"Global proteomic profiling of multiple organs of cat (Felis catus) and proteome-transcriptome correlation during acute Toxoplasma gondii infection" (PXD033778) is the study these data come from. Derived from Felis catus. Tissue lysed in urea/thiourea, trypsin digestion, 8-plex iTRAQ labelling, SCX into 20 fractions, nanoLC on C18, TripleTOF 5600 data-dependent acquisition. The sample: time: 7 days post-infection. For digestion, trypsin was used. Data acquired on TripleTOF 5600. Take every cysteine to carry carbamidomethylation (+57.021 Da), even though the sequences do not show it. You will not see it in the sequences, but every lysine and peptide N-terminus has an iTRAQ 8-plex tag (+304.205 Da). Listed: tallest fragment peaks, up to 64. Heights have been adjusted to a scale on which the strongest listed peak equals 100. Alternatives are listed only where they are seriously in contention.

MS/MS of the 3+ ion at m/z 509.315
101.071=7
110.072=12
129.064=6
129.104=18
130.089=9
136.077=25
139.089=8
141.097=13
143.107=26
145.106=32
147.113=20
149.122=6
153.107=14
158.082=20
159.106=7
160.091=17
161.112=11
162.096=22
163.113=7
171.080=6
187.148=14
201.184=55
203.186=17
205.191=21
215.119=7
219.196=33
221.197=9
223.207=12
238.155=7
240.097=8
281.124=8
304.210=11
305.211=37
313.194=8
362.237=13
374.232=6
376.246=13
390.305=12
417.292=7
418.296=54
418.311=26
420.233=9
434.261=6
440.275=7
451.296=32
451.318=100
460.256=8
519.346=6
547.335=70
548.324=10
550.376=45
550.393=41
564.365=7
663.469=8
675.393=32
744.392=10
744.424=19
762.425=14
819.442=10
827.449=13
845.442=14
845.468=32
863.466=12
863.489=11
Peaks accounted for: 451.32 y1 +K, 550.39 y2 +V, 663.47 y3 +I, 418.30 b1 +L, 547.34 b2 +E, 675.39 b3 +Q, 762.43 b4 +S, 863.47 b5 +T, 744.42 b4-H2O, 845.47 b5-H2O, 390.31 a1, 519.35 a2, 101.07 immonium Q, 305.21 intact tag
Peptide: LEQSTIVK 99%
Modifications: only the fixed ones
Molecular formula: C54[13C]14H120N16[15N]2O20
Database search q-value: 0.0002